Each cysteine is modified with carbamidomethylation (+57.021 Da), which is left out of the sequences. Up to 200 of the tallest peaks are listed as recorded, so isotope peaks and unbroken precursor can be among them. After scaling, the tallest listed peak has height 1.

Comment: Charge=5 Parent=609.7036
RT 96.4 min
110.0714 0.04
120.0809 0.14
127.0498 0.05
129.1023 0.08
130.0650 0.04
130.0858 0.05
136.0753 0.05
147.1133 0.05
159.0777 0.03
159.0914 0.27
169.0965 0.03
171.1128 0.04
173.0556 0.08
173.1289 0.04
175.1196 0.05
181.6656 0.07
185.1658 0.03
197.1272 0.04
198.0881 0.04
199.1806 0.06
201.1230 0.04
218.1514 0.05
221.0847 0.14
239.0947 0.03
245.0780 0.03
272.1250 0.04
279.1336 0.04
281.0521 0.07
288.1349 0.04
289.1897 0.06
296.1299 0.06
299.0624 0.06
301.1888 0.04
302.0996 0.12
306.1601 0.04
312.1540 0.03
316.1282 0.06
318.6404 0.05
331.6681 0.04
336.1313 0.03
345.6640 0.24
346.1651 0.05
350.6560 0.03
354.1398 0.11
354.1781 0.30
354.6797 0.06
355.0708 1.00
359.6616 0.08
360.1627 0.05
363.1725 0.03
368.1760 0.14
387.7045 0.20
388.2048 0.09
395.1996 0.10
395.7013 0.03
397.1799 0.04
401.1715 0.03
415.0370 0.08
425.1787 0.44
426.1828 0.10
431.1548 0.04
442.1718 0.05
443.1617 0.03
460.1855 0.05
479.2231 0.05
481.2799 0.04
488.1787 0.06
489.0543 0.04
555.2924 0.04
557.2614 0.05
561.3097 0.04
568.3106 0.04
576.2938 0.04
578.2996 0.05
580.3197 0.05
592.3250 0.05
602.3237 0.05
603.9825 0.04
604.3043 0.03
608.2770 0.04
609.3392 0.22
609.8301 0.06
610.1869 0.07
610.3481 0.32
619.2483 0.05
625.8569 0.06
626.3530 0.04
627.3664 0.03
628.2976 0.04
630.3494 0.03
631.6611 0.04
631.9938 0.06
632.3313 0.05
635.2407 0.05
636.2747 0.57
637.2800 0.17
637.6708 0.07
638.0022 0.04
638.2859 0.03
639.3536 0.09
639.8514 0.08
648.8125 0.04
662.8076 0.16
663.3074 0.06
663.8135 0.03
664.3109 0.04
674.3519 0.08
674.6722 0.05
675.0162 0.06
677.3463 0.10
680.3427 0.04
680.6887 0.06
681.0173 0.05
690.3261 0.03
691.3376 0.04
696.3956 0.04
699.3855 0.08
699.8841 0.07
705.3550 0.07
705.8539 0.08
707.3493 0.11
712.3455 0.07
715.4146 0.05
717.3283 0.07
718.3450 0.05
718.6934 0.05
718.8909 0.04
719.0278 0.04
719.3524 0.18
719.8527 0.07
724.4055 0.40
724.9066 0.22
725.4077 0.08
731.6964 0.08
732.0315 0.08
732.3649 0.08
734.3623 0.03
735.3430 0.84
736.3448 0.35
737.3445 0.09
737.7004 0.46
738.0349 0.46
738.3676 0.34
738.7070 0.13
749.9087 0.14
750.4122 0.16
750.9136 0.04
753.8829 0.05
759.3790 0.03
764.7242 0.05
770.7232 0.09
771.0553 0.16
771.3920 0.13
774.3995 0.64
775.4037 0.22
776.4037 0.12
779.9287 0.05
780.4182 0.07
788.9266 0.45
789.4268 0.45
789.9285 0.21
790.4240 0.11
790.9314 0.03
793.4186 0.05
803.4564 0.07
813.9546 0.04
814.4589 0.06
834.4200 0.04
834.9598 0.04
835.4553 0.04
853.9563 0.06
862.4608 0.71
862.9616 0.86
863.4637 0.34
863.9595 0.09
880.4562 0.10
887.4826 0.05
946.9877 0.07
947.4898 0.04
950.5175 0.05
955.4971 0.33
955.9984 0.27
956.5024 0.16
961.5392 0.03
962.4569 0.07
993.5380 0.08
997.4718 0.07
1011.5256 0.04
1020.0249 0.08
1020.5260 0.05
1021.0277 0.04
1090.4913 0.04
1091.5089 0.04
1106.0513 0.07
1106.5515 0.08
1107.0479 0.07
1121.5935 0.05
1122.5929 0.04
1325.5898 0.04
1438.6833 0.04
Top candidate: DTHAPNVVGDEWFEGLRPHLPTTGEAAK 99%
Precursor mass error: +0.9 ppm | Explained intensity: 64% | Backbone bonds with an ion: 20 of 27 | Protein's organism: Mycobacterium tuberculosis | Measured neutral mass: 3043.482 Da
Peak identities:
110.0714,immonium H
120.0809,immonium F
129.1023,y1-H2O
130.0858,y1-NH3
147.1133,y1
159.0777,internal TG
159.0914,immonium W
169.0965,internal AP
171.1128,internal GL
173.0556,internal GD
201.1230,y2-NH3
218.1514,y2
245.0780,internal DE
272.1250,internal VGD
288.1349,internal EW-CO
289.1897,y3
302.0996,internal GDE
316.1282,internal EW
318.6404,b6 2+
336.1313,b3-H2O
354.1398,b3
359.6616,b7-NH3 2+
360.1627,b7-NH3 2+ isotope
368.1760,b7 2+
387.7045,y8 2+
388.2048,y8 2+ isotope
425.1787,b4
426.1828,b4 isotope
431.1548,internal DEW
488.1787,internal GDEW
557.2614,internal PTTGEA
576.2938,y6
608.2770,a6
619.2483,b6-NH3
630.3494,y12-H2O 2+
636.2747,b6
637.2800,b6 isotope
638.2859,b6 2nd isotope
639.3536,y12 2+
639.8514,y12 2+ isotope
677.3463,y7
680.3427,y18 3+
707.3493,a7
717.3283,b7-H2O
718.6934,y19 3+
719.0278,y19 3+ isotope
724.4055,y14 2+
724.9066,y14 2+ isotope
725.4077,y14 2+ 2nd isotope
735.3430,b7
736.3448,b7 isotope
737.3445,b7 2nd isotope
737.7004,y20 3+
738.0349,y20 3+ isotope
738.3676,y20 3+ 2nd isotope
738.7070,y20 3+ 3rd isotope
770.7232,y21 3+
771.0553,y21 3+ isotope
771.3920,y21 3+ 2nd isotope
774.3995,y8
775.4037,y8 isotope
776.4037,y8 2nd isotope
779.9287,y15-H2O 2+
780.4182,y15-NH3 2+
788.9266,y15 2+
789.4268,y15 2+ isotope
789.9285,y15 2+ 2nd isotope
790.4240,y15 2+ 3rd isotope
834.4200,b8
853.9563,y16-NH3 2+
862.4608,y16 2+
862.9616,y16 2+ isotope
863.4637,y16 2+ 2nd isotope
863.9595,y16 2+ 3rd isotope
887.4826,y9
946.9877,y17-NH3 2+
947.4898,y17-NH3 2+ isotope
955.4971,y17 2+
955.9984,y17 2+ isotope
956.5024,y17 2+ 2nd isotope
962.4569,b17 2+
1020.0249,y18 2+
1020.5260,y18 2+ isotope
1021.0277,y18 2+ 2nd isotope
1106.0513,y20 2+
1106.5515,y20 2+ isotope
1107.0479,y20 2+ 2nd isotope
1121.5935,y11
1122.5929,y11 isotope

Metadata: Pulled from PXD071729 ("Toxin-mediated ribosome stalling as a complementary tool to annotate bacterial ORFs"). The origin of the sample is Mycobacterium tuberculosis H37Rv. The peptides come from proteins digested with trypsin. The instrument in this experiment was Orbitrap Eclipse.